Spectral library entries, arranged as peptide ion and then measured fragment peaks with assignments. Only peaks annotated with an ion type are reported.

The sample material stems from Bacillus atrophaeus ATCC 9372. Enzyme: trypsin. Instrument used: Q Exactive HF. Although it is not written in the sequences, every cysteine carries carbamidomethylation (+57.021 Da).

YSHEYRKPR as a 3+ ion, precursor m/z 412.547
110.072(16) [imm H]
136.076(100) [imm Y]
157.108(3) [y1-H2O]
175.119(6) [y1]
197.103(2) [internal SH-CO]
223.108(12) [a2]
225.099(10) [internal SH]
251.103(3) [b2]
267.108(2) [internal HE]
272.171(6) [y2]
329.182(31) [y7³⁺]
351.707(4) [y5-NH3²⁺]
354.140(3) [internal SHE]
358.194(15) [y8³⁺]
360.219(23) [y5²⁺]
400.267(3) [y3]
406.873(7) [parent-NH3³⁺]
415.731(2) [y6-H2O²⁺]
424.739(17) [y6²⁺]
484.755(6) [y7-NH3²⁺]
493.270(43) [y7²⁺]
527.781(6) [y8-H2O²⁺]
528.274(10) [y8-NH3²⁺]
536.786(79) [y8²⁺]
702.405(3) [y5-NH3]
831.440(7) [y6-NH3]
Assignment confidence: 0.99

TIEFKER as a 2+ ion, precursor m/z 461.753
74.061(5) [a1]
84.045(5) [imm E-H2O]
84.081(21) [imm K-NH3]
86.097(59) [imm L/I]
102.055(2) [imm E]
120.081(3) [imm F]
175.119(10) [y1]
187.144(100) [a2]
197.127(2) [b2-H2O]
215.139(19) [b2]
304.161(4) [y2]
344.182(4) [b3]
345.680(15) [y5-H2O²⁺]
354.685(2) [y5²⁺]
411.227(6) [y6²⁺]
432.253(6) [y3]
579.323(20) [y4]
690.354(5) [y5-H2O]
708.367(43) [y5]
Assignment confidence: 0.99

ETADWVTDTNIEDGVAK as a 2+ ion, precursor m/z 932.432
129.102(12) [y1-H2O]
147.112(9) [y1]
159.092(36) [imm W]
187.070(6) [internal AD]
203.102(5) [a2]
213.087(9) [b2-H2O]
218.150(9) [y2]
231.096(10) [b2]
284.125(10) [b3-H2O]
302.112(9) [internal DW]
373.149(13) [internal ADW]
374.239(26) [y4]
399.151(18) [b4-H2O]
417.161(14) [b4]
489.268(9) [y5]
575.243(10) [a5]
585.229(23) [b5-H2O]
603.239(17) [b5]
618.305(16) [y6]
684.295(17) [b6-H2O]
702.305(9) [b6]
845.439(10) [y8]
946.475(22) [y9]
1061.517(23) [y10]
1144.536(11) [y11-H2O]
1162.560(100) [y11]
1243.604(6) [y12-H2O]
1261.618(47) [y12]
1447.688(11) [y13]
1448.696(13) [y13+i]
Assignment confidence: 0.99

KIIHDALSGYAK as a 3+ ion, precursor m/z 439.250
110.072(26) [imm H]
129.102(100) [y1-H2O]
130.086(29) [y1-NH3]
136.076(51) [imm Y]
147.113(49) [y1]
201.123(44) [y2-NH3]
218.150(25) [y2]
238.154(8) [b4-NH3²⁺]
295.668(40) [b5-NH3²⁺]
304.180(8) [b5²⁺]
331.186(16) [b6-NH3²⁺]
481.240(15) [y9²⁺]
525.267(38) [y5]
594.332(7) [y11²⁺]
638.348(10) [y6]
709.386(12) [y7]
824.411(15) [y8]
Assignment confidence: 0.99